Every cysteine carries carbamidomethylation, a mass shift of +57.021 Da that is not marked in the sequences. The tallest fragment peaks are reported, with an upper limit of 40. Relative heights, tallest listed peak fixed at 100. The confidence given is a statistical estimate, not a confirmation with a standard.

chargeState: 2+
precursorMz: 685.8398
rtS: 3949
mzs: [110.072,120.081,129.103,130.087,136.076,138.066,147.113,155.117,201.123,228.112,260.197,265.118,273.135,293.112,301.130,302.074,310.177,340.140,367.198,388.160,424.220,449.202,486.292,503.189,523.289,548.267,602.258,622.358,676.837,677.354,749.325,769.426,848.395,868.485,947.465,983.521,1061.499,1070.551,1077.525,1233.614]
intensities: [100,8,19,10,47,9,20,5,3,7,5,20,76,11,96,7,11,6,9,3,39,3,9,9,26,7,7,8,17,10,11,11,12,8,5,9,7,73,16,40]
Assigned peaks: y1 (147.11), y2 (310.18), y3 (367.20), y4 (424.22), y5 (523.29), y6 (622.36), y7 (769.43), y9 (983.52), y10 (1070.55), y11 (1233.61), b2 (301.13), b3 (388.16), b4 (503.19), b5 (602.26), b6 (749.33), b7 (848.40), b8 (947.47), b10 (1061.50), y1-H2O (129.10), y1-NH3 (130.09), a2 (273.14), prec-H2O++ (676.84), int. SDVF (449.20), imm. H (110.07), imm. F (120.08), imm. Y (136.08)
Proposed sequence: HYSDVFVVGGYK
ID confidence: 99%
Calculated monoisotopic mass: 1369.6667 Da; Matched intensity: 85%; Bonds covered: 11 of 11; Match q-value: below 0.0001; Neutral mass: 1369.665 Da; Residues the ladder does not order: none

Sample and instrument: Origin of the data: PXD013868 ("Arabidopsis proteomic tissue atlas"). Sample origin: Arabidopsis thaliana. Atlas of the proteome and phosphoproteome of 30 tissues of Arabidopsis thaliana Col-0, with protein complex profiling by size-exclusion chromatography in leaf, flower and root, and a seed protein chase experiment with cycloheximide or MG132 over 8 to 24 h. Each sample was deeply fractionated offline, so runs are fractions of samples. Conditions of this sample: strain: Columbia-0; genotype: wild type. Digestion enzyme: trypsin. Acquisition: HCD on Q Exactive HF.